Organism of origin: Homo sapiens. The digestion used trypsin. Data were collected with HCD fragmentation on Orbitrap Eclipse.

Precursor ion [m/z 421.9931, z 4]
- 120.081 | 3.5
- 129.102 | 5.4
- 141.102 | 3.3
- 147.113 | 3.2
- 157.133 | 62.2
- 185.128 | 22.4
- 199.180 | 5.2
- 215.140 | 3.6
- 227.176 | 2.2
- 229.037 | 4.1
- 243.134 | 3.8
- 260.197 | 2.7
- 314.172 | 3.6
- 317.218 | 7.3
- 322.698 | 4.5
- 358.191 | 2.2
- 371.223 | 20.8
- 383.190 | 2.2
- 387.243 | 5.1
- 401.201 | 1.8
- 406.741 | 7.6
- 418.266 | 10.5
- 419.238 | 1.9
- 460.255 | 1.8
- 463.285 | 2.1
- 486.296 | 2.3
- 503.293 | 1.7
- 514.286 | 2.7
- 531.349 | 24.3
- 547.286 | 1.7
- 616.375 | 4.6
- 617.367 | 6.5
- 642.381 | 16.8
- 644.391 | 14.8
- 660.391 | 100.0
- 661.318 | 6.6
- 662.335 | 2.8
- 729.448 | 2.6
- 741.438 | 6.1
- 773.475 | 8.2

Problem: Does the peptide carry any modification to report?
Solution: The answer is no.

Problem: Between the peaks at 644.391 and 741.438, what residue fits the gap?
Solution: Spacing 97.047 -> proline (P), residue mass 97.053.

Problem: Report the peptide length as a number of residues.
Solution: Length: 15 residues.

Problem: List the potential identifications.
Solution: KPFSSNVIAPPKFPR, probability 99%

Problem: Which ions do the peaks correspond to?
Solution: F immonium = 120.081 | y5(2+) = 322.698 | y6(2+) = 371.223 | y7(2+) = 406.741 | y3 = 419.238 | b4 = 460.255 | y8(2+) = 463.285 | b5 = 547.286 | y5 = 644.391 | y6 = 741.438